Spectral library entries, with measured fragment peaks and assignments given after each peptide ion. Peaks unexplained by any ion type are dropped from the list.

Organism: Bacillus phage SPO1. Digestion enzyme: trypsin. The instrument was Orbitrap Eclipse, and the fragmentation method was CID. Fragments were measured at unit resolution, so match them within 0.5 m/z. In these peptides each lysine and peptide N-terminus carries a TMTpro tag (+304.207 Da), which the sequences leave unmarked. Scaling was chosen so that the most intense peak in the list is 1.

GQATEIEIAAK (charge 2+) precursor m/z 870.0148
1033.3 (1.00) b7
522.2 (0.85) y2
1217.5 (0.85) b9
1146.2 (0.70) b8
593.1 (0.66) y3
791.1 (0.64) b5
451.1 (0.59) y1
835.1 (0.52) y5
1288.5 (0.48) b10
706.1 (0.44) y4
948.4 (0.40) y6
904.2 (0.39) b6
861.0 (0.34) precursor-H2O 2+
662.1 (0.31) b4
490.1 (0.31) b2
1077.3 (0.25) y7
561.1 (0.23) b3
1178.3 (0.21) y8
1147.1 (0.18) b8 isotope
1249.5 (0.17) y9
452.1 (0.16) y1 isotope
1179.4 (0.15) y8 isotope
Probability correct: 99%

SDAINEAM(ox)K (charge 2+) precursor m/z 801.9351
780.2 (1.00) y4-H2O
507.1 (0.88) b2
691.1 (0.73) b4
1096.4 (0.68) y7
912.1 (0.42) y5
934.2 (0.37) b6
Probability correct: 99%

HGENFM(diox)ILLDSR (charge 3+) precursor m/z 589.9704
526.7 (1.00) b6 2+
574.4 (0.48) b7-H2O 2+
262.1 (0.47) y2
754.0 (0.42) b10 2+
603.3 (0.31) y5
490.2 (0.26) y4
445.3 (0.24) b5 2+
879.3 (0.23) y7
371.7 (0.21) b4 2+
640.2 (0.15) b8 2+
716.2 (0.10) y6
314.6 (0.09) b3 2+
744.8 (0.09) b10-H2O 2+
442.1 (0.08) b1
376.9 (0.08) y3
Probability correct: 90%